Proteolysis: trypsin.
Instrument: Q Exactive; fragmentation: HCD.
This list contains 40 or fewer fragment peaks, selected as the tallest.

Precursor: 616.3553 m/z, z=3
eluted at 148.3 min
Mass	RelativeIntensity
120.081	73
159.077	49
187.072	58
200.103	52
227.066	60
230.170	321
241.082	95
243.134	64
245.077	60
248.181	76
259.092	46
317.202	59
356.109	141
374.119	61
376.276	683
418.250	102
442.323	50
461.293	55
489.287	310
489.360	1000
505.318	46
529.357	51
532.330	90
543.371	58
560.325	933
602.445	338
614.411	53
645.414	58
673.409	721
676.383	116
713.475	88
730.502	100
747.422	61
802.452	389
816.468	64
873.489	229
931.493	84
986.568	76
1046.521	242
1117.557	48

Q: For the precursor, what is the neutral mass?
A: With 1.00728 as the proton mass, (m/z − 1.00728) × 3 = 1846.044 Da.

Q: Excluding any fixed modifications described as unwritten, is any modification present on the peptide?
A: Yes, record a TMT 6/10/11-plex tag on the N-terminus and a TMT 6/10/11-plex tag on K13.

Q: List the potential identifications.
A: (tmt)-STAALEEDAQILK(tmt)
Match probability: 0.99

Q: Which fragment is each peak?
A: int. DA-CO 159.077, int. DA 187.072, int. AQ 200.103, int. ED-H2O 227.066, intact tag 230.170, int. EE-H2O 241.082, int. LE 243.134, int. ED 245.077, int. EE 259.092, b1+ 317.202, int. EED-H2O 356.109, int. EED 374.119, y1+ 376.276, b2+ 418.250, a3+ 461.293, b3+ 489.287, y2+ 489.360, a4+ 532.330, b4+ 560.325, y3+ 602.445, a5+ 645.414, b5+ 673.409, y4-NH3+ 713.475, y4+ 730.502, b6+ 802.452, b7+ 931.493, b8+ 1046.521, b9+ 1117.557

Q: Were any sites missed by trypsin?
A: No missed cleavages.

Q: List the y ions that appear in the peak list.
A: y1, y2, y3 and y4.

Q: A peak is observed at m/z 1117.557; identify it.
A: m/z 1117.557 is due to b9+, that is, the first 9 residues (STAALEEDA), charge 1+.